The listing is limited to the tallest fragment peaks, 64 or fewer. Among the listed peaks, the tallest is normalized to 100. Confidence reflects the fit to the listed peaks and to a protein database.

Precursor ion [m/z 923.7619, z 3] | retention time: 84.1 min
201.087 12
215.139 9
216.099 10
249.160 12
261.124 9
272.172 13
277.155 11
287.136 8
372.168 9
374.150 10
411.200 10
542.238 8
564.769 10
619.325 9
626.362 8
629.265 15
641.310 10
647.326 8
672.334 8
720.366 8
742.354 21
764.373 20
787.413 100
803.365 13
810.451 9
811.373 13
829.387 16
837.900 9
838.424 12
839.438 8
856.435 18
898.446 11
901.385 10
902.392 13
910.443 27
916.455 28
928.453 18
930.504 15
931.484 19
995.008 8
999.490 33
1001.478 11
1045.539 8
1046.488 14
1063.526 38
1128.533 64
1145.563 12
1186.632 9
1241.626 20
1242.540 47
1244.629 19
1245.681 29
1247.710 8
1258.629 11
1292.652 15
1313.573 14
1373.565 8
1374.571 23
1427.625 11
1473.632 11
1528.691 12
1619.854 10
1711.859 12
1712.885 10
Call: AYHEQLSVAEITSSC[Propionamide]FEPNSQMVK
Confidence: 0.90
Next best: none
Theoretical neutral mass: 2768.2786 Da
Precursor mass error: -5.3 ppm
Share of listed intensity explained: 26%
Backbone bonds with an ion: 9 of 23
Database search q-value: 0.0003
From protein: Tubulin alpha-8 chain (TUBA8, Q9NY65)
Position in protein: 281-304
Protein's organism: Homo sapiens
Residues the ladder does not order: A1-H3, E4-Q5, S13-K24
Peak identities: 372.168 b3, 564.769 b10++, 629.265 b5, 742.354 b6, 811.373 b7-H2O, 829.387 b7, 910.443 b8-H2O, 928.453 b8, 999.490 b9, 1128.533 b10, 1241.626 b11, 1427.625 y12, 1528.691 y13

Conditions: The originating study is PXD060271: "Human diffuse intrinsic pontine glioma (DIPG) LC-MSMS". Species of origin: Homo sapiens. Protein cleavage by trypsin. Spectra were recorded on Q Exactive HF using HCD fragmentation.